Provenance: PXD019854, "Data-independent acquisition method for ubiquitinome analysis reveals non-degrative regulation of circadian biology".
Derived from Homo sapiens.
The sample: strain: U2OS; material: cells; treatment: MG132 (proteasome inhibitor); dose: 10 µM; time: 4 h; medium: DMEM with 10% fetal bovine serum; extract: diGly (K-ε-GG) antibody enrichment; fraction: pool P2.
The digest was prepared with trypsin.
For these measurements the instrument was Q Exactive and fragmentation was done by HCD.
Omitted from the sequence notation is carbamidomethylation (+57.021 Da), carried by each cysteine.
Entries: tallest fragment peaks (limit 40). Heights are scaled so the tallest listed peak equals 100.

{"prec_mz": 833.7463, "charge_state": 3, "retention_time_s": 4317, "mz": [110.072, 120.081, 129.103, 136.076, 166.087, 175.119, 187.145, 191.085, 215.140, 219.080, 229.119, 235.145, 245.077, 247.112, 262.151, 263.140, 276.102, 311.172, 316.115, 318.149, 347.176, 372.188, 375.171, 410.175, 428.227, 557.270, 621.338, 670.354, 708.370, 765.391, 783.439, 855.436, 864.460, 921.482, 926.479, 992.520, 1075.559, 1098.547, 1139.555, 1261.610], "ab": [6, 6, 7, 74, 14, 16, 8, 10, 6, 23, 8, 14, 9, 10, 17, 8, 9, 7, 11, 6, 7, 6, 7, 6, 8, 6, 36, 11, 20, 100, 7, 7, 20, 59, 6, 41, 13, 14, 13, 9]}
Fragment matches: 136.08 [immonium Y], 175.12 [y1], 191.09 [internal M(+15.99)A-CO], 219.08 [internal M(+15.99)A], 229.12 [internal LD], 235.15 [internal YV-CO], 245.08 [internal DE], 247.11 [internal VM(+15.99)], 262.15 [y2], 263.14 [internal YV], 276.10 [internal M(+15.99)AG], 311.17 [y5++], 316.12 [internal DEA], 318.15 [internal VM(+15.99)A], 372.19 [internal K(+114.04)E], 375.17 [internal VM(+15.99)AG], 410.18 [internal YVM(+15.99)], 428.23 [b3], 557.27 [b4], 621.34 [y5], 670.35 [b5], 708.37 [y6], 765.39 [y7], 783.44 [b6], 864.46 [y8], 921.48 [y9], 992.52 [y10], 1075.56 [y11-CH4SO], 1098.55 [b9], 1139.56 [y11], 1261.61 [b10]
Plausible peptides:
1. ANK(+114.04)EILDEAYVM(+15.99)AGVGSPYVSR (confidence 0.99)
Formula: C108H171N29O37S | Calculated mass: 2498.2111 Da | Precursor mass error: +2.4 ppm | Matched intensity: 90% | Source protein: Receptor tyrosine-protein kinase erbB-2 (ERBB2, P04626) | Residues: 763-784 | Protein's organism: Homo sapiens